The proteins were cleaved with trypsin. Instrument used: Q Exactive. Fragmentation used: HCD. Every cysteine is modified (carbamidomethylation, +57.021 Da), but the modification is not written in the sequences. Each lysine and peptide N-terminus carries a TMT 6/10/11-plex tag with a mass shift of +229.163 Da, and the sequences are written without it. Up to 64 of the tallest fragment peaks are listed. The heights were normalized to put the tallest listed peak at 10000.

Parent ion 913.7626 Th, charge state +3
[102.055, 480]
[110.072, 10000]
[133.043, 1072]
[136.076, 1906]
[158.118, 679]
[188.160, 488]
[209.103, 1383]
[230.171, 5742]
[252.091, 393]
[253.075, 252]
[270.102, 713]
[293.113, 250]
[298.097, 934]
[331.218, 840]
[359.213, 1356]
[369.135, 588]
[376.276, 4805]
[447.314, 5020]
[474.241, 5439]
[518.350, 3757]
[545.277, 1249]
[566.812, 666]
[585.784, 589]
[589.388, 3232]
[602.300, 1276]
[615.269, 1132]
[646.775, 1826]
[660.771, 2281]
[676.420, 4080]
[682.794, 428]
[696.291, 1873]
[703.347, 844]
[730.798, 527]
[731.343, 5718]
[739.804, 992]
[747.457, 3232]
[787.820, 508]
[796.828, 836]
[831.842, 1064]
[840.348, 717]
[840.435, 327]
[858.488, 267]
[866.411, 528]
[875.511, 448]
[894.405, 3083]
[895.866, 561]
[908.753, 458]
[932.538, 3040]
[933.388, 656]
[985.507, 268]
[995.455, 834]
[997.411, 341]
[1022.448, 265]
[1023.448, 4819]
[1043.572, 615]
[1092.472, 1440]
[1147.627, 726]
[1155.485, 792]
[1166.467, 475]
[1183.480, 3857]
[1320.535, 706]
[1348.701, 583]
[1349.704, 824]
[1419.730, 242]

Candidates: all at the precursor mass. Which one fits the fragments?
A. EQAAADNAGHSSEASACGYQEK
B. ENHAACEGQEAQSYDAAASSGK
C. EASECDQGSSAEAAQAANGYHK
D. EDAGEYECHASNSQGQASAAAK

EDAGEYECHASNSQGQASAAAK, labeled D. Count the b and y ions that match: 2 for A, 2 for B, 2 for C and 25 for D.

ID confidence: firm
Annotation: imm E = 102.06, imm H = 110.07, imm C(cam) = 133.04, imm Y = 136.08, int. HA = 209.10, tag ion = 230.17, int. CH-CO = 270.10, int. EY = 293.11, int. CH = 298.10, a1 = 331.22, b1 = 359.21, int. CHA = 369.14, y1 = 376.28, y2 = 447.31, b2 = 474.24, y3 = 518.35, b3 = 545.28, y4 = 589.39, b4 = 602.30, b9++ = 660.77, y5 = 676.42, b10++ = 696.29, a5 = 703.35, b11-H2O++ = 730.80, b5 = 731.34, b11++ = 739.80, y6 = 747.46, b12-H2O++ = 787.82, b12++ = 796.83, b13++ = 840.35, y7-NH3 = 858.49, a6 = 866.41, y7 = 875.51, b6 = 894.41, b14-NH3++ = 895.87, y8 = 932.54, a7 = 995.46, b7 = 1023.45, y9-NH3 = 1043.57, y10 = 1147.63, a8 = 1155.49, b8 = 1183.48, b9 = 1320.54, y12 = 1348.70, y12 iso1 = 1349.70, y13 = 1419.73